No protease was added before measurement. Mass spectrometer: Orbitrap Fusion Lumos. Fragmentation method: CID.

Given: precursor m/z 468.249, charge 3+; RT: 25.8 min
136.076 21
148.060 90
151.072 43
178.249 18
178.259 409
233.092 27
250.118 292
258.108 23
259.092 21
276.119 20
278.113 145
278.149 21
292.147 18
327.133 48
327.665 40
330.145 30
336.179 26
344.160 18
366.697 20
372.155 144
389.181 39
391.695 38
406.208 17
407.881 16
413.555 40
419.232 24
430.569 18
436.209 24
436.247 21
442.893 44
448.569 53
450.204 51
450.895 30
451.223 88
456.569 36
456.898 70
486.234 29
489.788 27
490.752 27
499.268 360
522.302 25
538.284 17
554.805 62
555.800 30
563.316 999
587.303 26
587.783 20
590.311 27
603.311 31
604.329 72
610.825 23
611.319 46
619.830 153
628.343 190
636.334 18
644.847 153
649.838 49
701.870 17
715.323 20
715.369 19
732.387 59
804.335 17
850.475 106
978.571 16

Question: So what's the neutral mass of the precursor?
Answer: 1401.725 Da, found by subtracting 1.00728 from the m/z and multiplying the difference by 3.

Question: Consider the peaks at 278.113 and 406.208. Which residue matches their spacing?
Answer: The observed gap, 128.095, agrees with the residue mass of lysine (K), 128.095.

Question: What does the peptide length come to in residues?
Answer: It has 12 residues.

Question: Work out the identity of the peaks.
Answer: y1+ 148.060, y2+ 276.119, y5+ 604.329, y6+ 732.387, y6++ 366.697, y9++ 499.268, y10++ 563.316, y11++ 644.847, b2+ 278.113, b3+ 406.208, b6++ 336.179, b11++ 628.343, y2-H2O+ 258.108, y2-NH3+ 259.092, y5-NH3+ 587.303, y9-NH3++ 490.752, y10-NH3++ 554.805, y11-NH3++ 636.334, b3-NH3+ 389.181, b4-NH3+ 486.234, b5-NH3++ 292.147, b6-NH3++ 327.665, b7-NH3++ 391.695, b10-NH3++ 555.800, b11-NH3++ 619.830, a2+ 250.118, precursor++ 701.870, int(PPAQK) 522.302, imm(Y) 136.076

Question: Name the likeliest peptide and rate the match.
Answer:
- NYKPPAQKSIQE, probability 0.99

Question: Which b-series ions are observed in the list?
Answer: b2, b3, b6 and b11.